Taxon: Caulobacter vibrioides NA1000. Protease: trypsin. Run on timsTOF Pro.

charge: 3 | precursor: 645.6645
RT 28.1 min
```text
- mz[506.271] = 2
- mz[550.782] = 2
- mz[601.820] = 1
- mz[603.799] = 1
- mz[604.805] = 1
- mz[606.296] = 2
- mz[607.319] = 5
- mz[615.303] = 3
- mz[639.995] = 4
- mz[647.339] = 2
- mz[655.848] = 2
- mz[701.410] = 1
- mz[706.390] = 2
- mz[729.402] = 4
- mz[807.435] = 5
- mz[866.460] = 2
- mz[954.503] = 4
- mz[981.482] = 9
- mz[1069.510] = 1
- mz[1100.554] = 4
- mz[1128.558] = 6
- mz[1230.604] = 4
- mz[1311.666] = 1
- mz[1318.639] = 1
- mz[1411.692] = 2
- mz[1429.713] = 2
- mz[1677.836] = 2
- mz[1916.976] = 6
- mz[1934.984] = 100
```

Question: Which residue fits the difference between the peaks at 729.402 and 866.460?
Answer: The spacing of 137.058 matches histidine (H), whose residue mass is 137.059.

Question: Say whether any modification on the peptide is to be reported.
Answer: No, there is none to report.

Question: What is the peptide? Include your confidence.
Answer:
1. TRPFVQHDFTVTYAPR 99%

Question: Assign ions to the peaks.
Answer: 506.27 [y(4)], 607.32 [y(5)], 706.39 [y(6)], 807.44 [y(7)], 954.50 [y(8)], 603.80 [y(10)^2+], 1677.84 [y(14)], 729.40 [b(6)], 866.46 [b(7)], 981.48 [b(8)], 1128.56 [b(9)], 615.30 [b(10)^2+], 1429.71 [b(12)], 606.30 [b(10)-H2O^2+], 701.41 [a(6)], 640.00 [p-NH3^3+], 1934.98 [p]

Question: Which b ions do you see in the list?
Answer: b6, b7, b8, b9, b10 and b12.

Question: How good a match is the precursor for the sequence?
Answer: m/z (calc) = 645.6672; error = -4.2 ppm.